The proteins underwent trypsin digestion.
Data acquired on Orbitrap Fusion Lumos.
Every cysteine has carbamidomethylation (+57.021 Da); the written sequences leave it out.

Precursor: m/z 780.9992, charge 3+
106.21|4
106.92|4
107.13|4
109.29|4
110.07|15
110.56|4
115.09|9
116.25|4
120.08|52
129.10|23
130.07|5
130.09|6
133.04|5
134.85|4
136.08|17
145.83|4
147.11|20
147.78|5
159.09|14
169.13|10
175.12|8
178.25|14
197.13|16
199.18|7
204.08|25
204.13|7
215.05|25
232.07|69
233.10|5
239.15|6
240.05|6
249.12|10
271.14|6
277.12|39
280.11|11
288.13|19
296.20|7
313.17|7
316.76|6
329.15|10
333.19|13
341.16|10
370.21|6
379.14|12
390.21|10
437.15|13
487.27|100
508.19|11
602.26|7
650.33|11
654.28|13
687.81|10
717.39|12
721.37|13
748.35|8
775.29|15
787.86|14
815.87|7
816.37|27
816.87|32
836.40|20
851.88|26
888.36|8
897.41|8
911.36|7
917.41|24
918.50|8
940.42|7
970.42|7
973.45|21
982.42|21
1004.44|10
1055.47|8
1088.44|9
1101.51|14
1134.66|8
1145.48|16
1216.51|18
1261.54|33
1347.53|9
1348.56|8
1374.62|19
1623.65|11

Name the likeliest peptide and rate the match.
ACFEMAGAEICQHDAYPGWK, firm

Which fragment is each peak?
y4 = 487.27, b2 = 232.07, imm(F) = 120.08, int(FE) = 277.12, y10 = 1261.54, y14++ M+1 = 816.87, y14++ = 816.37, y15++ = 851.88, a2 = 204.08, y16++ = 917.41, y1-H2O = 129.10, y8 = 973.45, y7 = 836.40, y1 = 147.11, y11 = 1374.62, imm(Y) = 136.08, imm(H) = 110.07, imm(W) = 159.09, y13++ = 787.86, y9 = 1101.51, y6 = 721.37, y2 = 333.19, int(CFE) = 437.15, b3 = 379.14, b4 = 508.19, y5 = 650.33, int(PGW) = 341.16, y11++ = 687.81, int(AGAE) = 329.15, y3 = 390.21, int(FE-CO) = 249.12, y18++ = 1055.47, y1-NH3 = 130.09, imm(C(cam)) = 133.04

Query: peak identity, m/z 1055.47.
The ion observed at m/z 1055.47 is y18++. It represents the last 18 residues (FEMAGAEICQHDAYPGWK), charge 2+.

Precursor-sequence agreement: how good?
Referenced to the computed m/z of 780.9993, the error is -0.2 ppm.

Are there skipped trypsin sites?
None present.